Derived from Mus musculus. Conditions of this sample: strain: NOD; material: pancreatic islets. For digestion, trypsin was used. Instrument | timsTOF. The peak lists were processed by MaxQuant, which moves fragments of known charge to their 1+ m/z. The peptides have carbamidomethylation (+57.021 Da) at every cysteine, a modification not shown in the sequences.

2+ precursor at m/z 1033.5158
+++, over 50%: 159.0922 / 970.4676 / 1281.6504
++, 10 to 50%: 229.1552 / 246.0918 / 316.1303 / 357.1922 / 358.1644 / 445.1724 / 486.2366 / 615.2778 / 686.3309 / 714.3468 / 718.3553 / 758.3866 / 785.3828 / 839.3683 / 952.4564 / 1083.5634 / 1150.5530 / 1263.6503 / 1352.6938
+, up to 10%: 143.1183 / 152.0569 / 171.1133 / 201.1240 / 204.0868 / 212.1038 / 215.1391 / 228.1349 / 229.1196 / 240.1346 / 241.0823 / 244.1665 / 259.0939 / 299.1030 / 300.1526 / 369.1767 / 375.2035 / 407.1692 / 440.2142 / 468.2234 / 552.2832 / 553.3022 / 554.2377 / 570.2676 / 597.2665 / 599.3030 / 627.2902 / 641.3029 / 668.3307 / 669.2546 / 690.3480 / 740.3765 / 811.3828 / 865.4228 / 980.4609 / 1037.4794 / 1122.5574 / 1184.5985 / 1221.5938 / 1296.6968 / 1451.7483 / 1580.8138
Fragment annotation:
  758.3866 y7
  970.4676 y9 +PD
  1083.5634 y10 +L
  1184.5985 y11 +T
  1281.6504 y12 +P
  1352.6938 y13 +A
  1451.7483 y14 +V
  1580.8138 y15 +E
  171.1133 b2 +GL
  357.1922 b3 +W
  486.2366 b4 +E
  615.2778 b5 +E
  714.3468 b6 +V
  785.3828 b7 +A
  740.3765 y7-H2O
  952.4564 y9-H2O
  1263.6503 y12-H2O
  468.2234 b4-H2O
  597.2665 b5-H2O
  143.1183 a2
  201.1240 internal EV-CO
  215.1391 internal TL
  229.1196 internal EV
  241.0823 internal EE-H2O
  259.0939 internal EE
  316.1303 internal WE
  358.1644 internal EEV
  407.1692 internal PDGH
  445.1724 internal WEE
  554.2377 internal PDGHF
  159.0922 immonium W
Sequence: GLWEEVAPTLPDGHFDGIL
Match probability: 99%
PTMs: none; Molecular formula: C96H140N22O29; Error: +0.7 ppm; Intensity explained: 69%; Bonds covered: 10 of 18; From protein: Guanidinoacetate N-methyltransferase (Gamt, O35969); Residues: 115-133; Precursor neutral mass: 2065.017 Da; Cleavage: one end was not made by the enzyme